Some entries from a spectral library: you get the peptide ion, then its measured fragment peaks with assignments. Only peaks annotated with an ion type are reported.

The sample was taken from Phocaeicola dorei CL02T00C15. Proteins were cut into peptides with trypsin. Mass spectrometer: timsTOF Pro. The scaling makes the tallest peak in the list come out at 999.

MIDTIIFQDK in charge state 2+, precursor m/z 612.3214
217.1356 359 a2
372.1892 359 y3-H2O
481.2514 355 y8-H2O(2+)
537.2660 749 y4
650.3467 940 y5
763.4339 839 y6
979.5092 999 y8
Est. probability: 0.98

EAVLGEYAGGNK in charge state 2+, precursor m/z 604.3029
282.1450 88 b3-H2O
300.1557 321 b3
318.1829 74 y3
375.2000 132 y4
413.2368 71 b4
446.2282 179 y5
495.2600 90 y10-H2O(2+)
504.2542 262 y10(2+)
581.2867 116 b6-H2O
595.7893 126 p-NH3(2+)
609.3000 236 y6
738.3416 333 y7
777.3529 71 y8-H2O
795.3588 999 y8
908.4482 334 y9
1007.5303 89 y10
Est. probability: 0.99

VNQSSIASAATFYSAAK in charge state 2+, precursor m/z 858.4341
314.1810 238 a3
342.1775 786 b3
376.2155 248 y4
411.1997 248 b4-H2O
429.2082 502 b4
498.2307 311 b5-H2O
516.2420 544 b5
539.2841 564 y5
611.3153 741 b6-H2O
612.3077 544 b6-NH3
629.3250 748 b6
679.3367 220 y14-NH3(2+)
682.3441 340 b7-H2O
686.3395 319 y6
700.3613 759 b7
742.8744 515 y15-H2O(2+)
743.3770 557 y15-NH3(2+)
751.8830 550 y15(2+)
769.3854 198 b8-H2O
787.3997 735 b8
808.9099 184 y16(2+)
840.4047 306 b9-H2O
849.9326 779 p-NH3(2+)
1016.4998 604 y10
1087.5337 999 y11
1200.6334 213 y12
Est. probability: 0.99

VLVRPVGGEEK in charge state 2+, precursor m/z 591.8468
276.1548 597 y2
468.3228 588 b4
664.4396 292 b6
715.3663 999 y7
778.4940 332 b8
879.5380 490 a9
907.5284 898 b9
970.5365 344 y9
1036.5823 548 b10
Est. probability: 0.99